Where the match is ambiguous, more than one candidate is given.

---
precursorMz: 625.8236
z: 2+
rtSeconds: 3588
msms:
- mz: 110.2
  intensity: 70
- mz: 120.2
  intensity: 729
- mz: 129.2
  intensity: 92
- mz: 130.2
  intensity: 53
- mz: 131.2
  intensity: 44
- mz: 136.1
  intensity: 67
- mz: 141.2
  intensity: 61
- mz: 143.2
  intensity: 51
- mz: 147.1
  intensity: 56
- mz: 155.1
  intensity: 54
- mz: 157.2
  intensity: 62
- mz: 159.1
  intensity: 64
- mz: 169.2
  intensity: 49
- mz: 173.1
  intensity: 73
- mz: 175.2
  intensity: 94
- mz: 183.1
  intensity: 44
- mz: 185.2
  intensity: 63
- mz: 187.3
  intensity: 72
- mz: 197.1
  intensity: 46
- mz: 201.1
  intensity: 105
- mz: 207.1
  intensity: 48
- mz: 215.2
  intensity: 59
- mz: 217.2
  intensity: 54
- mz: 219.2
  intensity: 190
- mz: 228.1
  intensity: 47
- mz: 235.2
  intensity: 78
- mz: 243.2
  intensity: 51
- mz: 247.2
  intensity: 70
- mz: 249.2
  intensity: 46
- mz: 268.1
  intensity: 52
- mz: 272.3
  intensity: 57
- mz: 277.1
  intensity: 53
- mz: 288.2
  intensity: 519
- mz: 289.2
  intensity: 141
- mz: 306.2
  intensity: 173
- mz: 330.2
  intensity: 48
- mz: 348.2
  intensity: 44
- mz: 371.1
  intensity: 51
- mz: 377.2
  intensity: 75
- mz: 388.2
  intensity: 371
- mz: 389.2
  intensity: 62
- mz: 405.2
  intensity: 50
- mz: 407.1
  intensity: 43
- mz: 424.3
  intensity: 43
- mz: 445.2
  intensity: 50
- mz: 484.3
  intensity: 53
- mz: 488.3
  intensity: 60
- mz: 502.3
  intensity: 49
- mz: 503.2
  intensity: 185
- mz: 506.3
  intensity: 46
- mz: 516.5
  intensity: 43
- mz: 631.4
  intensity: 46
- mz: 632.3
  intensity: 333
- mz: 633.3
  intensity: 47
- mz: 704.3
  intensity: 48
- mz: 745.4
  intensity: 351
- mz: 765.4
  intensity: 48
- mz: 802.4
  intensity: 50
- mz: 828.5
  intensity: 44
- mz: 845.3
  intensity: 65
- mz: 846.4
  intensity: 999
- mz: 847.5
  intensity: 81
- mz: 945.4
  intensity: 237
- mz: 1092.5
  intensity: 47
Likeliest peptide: ASFVTLQ(+0.98)DVGGR (99%)
Chemical formula: C54H87N15O19 | Matched intensity: 68% | Bond coverage: 9 of 11 | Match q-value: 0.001 | Observed mass: 1249.633 Da
Peak annotations: 175.2 y1, 289.2 y3, 388.2 y4, 503.2 y5, 632.3 y6, 745.4 y7, 846.4 y8, 159.1 b2, 306.2 b3, 405.2 b4, 506.3 b5, 157.2 y1-H2O, 215.2 y2-NH3, 371.1 y4-NH3, 828.5 y8-H2O, 141.2 b2-H2O, 288.2 b3-H2O, 488.3 b5-H2O, 845.3 b8-H2O, 377.2 a4, 945.4 y9 or b9-NH3, 120.2 imm F, 389.2 y4 M+1, 633.3 y6 M+1, 847.5 y8 M+1

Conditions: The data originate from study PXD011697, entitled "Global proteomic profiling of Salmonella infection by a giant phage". Organism: Salmonella phage SPN3US. Sample details: material: cells; medium: M9CA medium with glucose. The sample was digested using trypsin. Instrument for these spectra: Orbitrap Fusion Lumos. Fragment tolerance: 0.5 m/z.